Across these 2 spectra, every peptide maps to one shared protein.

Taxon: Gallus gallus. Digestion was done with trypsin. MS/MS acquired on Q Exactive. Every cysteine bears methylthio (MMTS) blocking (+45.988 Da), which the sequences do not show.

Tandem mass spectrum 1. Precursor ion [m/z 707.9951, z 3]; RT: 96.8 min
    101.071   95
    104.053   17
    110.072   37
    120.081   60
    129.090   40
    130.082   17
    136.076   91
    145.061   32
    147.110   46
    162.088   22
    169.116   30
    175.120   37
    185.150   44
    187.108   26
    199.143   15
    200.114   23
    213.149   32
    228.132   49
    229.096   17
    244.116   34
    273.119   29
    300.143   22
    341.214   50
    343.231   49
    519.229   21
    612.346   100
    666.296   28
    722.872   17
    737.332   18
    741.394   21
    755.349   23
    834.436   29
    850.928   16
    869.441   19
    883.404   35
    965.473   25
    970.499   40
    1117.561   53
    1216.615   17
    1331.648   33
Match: SGQCGGAALDVFTQEPPKDR [0.99]
Peak labels: 101.071 = Imm-Q, 120.081 = Imm-F, 145.061 = b2, 175.120 = y1, 273.119 = b3, 612.346 = y5, 722.872 = y12²⁺, 741.394 = y6, 850.928 = y16²⁺, 869.441 = y7, 970.499 = y8, 1117.561 = y9, 1216.615 = y10, 1331.648 = y11

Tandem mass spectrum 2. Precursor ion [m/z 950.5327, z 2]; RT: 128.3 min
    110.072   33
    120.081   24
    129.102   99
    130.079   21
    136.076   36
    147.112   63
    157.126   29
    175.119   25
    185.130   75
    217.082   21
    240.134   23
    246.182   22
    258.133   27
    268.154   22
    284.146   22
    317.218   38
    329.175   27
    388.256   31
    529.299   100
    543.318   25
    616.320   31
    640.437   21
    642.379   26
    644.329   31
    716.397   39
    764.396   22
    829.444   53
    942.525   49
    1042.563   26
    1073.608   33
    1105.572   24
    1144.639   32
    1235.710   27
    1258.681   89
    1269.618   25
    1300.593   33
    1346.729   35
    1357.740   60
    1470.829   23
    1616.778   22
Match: KEATLVNAMLLAQEAGLK [0.99]
Peak labels: 129.102 = y1-H2O, 147.112 = y1, 240.134 = b2-H2O, 317.218 = y3, 388.256 = y4, 543.318 = b5, 642.379 = b6, 716.397 = y7, 1073.608 = y10, 1144.639 = y11, 1258.681 = y12, 1357.740 = y13, 1470.829 = y14
Likely also present: IAVGSDSDLVIWDPDAVK, 2+, precursor 950.49. Ions: 185.130 = b2, 246.182 = y2, 529.299 = y5, 644.329 = y6, 1042.563 = y9, 1616.778 = y15

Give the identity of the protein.
D-3-phosphoglycerate dehydrogenase (PHGDH, A0A8V0YKA3).

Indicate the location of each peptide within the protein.
SGQCGGAALDVFTQEPPKDR (251-270), KEATLVNAMLLAQEAGLK (384-401).

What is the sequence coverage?
Coverage by residue: 38 of 525 (7%).